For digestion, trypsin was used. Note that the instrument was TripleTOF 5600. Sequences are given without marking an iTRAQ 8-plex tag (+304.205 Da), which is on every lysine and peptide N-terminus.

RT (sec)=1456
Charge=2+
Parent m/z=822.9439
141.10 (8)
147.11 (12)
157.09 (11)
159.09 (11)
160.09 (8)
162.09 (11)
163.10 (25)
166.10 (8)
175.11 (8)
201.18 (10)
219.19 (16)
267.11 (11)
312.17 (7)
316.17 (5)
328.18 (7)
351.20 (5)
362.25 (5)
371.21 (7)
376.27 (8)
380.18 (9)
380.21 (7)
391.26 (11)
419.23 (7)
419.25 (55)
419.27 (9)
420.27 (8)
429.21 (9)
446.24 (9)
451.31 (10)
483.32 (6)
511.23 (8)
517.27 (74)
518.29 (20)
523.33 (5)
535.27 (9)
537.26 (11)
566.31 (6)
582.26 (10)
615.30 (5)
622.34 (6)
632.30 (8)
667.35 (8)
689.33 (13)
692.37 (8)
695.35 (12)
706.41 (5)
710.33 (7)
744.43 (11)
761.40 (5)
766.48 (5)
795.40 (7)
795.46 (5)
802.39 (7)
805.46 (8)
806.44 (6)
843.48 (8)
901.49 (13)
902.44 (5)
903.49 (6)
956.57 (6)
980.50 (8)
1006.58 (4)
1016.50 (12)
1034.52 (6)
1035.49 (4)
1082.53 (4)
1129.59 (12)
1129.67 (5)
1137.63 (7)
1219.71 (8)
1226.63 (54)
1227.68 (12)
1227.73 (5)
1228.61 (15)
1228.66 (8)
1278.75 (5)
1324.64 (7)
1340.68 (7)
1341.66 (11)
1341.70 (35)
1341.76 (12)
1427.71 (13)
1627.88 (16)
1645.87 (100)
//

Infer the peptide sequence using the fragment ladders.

The neutral mass of the precursor (m/z 822.9439, 2+) is 1643.873 Da.

Here is the y series, read from the C-terminus and starting from water plus a proton (19.018):
y? 446.24: +427.22 = residues left unassigned
y? 517.27: +71.03 = A
y? 632.30: +115.03 = D
y? 689.33: +57.03 = G
y? 901.49: +212.16 = a gap, perhaps L/I + V
y? 1016.50: +115.01 = D
y? 1129.59: +113.09 = L/I
y? 1226.63: +97.04 = P
Subtracting the last y ion from MH+: 418.25 = N with the terminal +304.21

From the N-terminus, the b series, with one proton (1.007) as its origin:
b1 419.25: +418.24 = N with the terminal +304.21
b? 744.43: +325.18 = residues left unassigned
b? 843.48: +99.05 = V
b? 956.57: +113.09 = L/I

These singly charged ions give only part of the sequence: NPLDVLGDA<427.22>. Each L may be isoleucine.

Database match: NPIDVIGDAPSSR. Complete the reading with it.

PSSR accounts for the 427.22 gap (calc. 427.218).
Total: 1643.879 Da calculated, 1643.873 Da from the precursor.

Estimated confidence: 0.99
Matched peaks:
| m/z | ion |
|---|---|
| 391.26 | a(1) |
| 419.25 | b(1) |
| 429.21 | y(4)-17 |
| 446.24 | y(4) |
| 517.27 | y(5) |
| 632.30 | y(6) |
| 689.33 | y(7) |
| 744.43 | b(4) |
| 802.39 | y(8) |
| 843.48 | b(5) |
| 901.49 | y(9) |
| 956.57 | b(6) |
| 1016.50 | y(10) |
| 1129.59 | y(11) |
| 1226.63 | y(12) |